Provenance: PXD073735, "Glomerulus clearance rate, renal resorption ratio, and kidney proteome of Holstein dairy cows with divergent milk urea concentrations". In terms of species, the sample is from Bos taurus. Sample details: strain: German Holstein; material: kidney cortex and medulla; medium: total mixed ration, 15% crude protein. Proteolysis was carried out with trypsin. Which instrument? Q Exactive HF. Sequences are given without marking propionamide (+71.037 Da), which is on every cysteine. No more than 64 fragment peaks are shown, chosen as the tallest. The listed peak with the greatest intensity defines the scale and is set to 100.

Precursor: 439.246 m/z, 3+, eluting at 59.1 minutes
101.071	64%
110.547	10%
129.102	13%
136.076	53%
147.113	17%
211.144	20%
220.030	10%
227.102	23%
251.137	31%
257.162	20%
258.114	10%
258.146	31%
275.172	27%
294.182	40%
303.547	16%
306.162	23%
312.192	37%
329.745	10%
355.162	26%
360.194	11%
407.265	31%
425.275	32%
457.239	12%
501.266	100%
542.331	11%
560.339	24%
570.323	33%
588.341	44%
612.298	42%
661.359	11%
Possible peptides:
#1 PLTIYVQPEQK: confident
Modified residues: none | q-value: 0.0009 | Cleavage: one end was not made by the enzyme | Stretches of unproven order: P1-L2, V6-Q7, P8-E9
Matched peaks:
101.071	64% = immonium Q
110.547	10% = none
129.102	13% = y1-H2O
136.076	53% = immonium Y
147.113	17% = y1
211.144	20% = b2
220.030	10% = none
227.102	23% = PE internal
251.137	31% = y4^2+
257.162	20% = y2-H2O
258.114	10% = none
258.146	31% = y2-NH3
275.172	27% = y2
294.182	40% = b3-H2O
303.547	16% = none
306.162	23% = y5-H2O^2+
312.192	37% = b3
329.745	10% = none
355.162	26% = QPE internal
360.194	11% = none
407.265	31% = b4-H2O
425.275	32% = b4
457.239	12% = none
501.266	100% = y4
542.331	11% = none
560.339	24% = none
570.323	33% = b5-H2O
588.341	44% = b5
612.298	42% = y5-NH3
661.359	11% = none